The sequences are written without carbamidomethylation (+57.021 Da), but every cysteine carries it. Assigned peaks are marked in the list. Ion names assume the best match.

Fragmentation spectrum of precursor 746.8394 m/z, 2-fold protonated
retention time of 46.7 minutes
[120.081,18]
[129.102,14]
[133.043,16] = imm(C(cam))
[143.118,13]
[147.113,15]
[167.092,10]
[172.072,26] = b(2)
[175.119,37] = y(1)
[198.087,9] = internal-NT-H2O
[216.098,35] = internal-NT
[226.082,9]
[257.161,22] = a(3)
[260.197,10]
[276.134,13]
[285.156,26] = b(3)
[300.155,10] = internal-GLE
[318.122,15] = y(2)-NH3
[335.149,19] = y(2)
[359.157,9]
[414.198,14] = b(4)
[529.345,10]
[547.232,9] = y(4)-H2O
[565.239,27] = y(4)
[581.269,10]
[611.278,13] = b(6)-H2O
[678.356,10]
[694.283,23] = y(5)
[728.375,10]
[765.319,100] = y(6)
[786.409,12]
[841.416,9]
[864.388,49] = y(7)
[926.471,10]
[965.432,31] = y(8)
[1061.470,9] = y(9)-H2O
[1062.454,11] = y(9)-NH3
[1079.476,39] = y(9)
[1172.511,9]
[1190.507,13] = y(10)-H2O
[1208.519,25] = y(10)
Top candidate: (+43.01)-AGLENTVAETECR (confidence 99%)
Modifications: carbamylation on the N-terminus; Explained intensity: 75%; Source protein: Keratin, type I cytoskeletal 13 (KRT13, P13646); Observed mass: 1491.664 Da

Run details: organism=Homo sapiens. Sample details: clinical group: histologically normal; time: adult; material: esophagus; extract: basic reversed-phase peptide fractionation; method: basic reversed-phase fractionation, LTQ Orbitrap Elite; fraction: 05. The sample was digested using trypsin. The technique used to fragment the peptides was HCD.